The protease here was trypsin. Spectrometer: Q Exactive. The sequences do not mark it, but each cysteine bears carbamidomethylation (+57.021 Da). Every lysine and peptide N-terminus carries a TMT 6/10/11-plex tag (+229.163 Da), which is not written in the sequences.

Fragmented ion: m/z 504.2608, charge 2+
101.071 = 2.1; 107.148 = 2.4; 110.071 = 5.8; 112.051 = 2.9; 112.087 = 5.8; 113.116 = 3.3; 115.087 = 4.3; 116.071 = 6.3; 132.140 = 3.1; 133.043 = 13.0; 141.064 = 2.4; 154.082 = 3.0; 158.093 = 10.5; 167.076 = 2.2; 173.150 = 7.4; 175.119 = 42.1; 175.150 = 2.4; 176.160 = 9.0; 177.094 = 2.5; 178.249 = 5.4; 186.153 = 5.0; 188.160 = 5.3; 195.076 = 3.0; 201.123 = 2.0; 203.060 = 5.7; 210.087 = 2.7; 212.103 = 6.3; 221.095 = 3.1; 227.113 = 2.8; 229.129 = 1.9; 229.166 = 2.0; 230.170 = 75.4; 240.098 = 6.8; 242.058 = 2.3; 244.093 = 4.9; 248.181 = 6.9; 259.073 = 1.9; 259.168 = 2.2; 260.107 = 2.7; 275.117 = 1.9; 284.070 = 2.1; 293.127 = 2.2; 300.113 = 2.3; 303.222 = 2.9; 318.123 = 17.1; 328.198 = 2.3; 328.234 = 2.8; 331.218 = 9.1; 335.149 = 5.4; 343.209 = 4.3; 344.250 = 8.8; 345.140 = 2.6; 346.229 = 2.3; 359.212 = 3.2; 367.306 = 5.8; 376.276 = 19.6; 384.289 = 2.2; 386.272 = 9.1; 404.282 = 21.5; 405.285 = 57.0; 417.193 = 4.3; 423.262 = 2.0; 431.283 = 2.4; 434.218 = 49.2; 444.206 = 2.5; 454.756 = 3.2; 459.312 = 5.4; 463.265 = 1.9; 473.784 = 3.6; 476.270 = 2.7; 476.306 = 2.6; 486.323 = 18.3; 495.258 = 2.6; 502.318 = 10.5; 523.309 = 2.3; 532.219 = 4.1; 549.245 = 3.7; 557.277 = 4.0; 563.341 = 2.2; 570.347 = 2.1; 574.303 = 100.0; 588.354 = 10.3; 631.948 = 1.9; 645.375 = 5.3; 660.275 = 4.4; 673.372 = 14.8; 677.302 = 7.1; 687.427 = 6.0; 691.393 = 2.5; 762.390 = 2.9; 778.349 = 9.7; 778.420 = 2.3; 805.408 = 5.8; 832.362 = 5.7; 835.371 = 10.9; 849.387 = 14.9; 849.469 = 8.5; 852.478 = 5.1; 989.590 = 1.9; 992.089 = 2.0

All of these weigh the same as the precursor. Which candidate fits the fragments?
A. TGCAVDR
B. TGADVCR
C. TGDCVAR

B
The matched b and y ions number 3 for A, 8 for B and 3 for C.

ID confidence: 0.95
Peak annotations:
- 112.087: immonium R-NH3
- 133.043: immonium C(cam)
- 158.093: y1-NH3
- 175.119: y1
- 230.170: whole tag
- 244.093: internal GAD
- 303.222: a1
- 318.123: y2-NH3
- 331.218: b1
- 335.149: y2
- 417.193: y3-NH3
- 431.283: a3
- 434.218: y3
- 495.258: precursor-H2O 2+
- 532.219: y4-NH3
- 549.245: y4
- 574.303: b4
- 645.375: a5
- 660.275: y6-NH3
- 673.372: b5
- 677.302: y6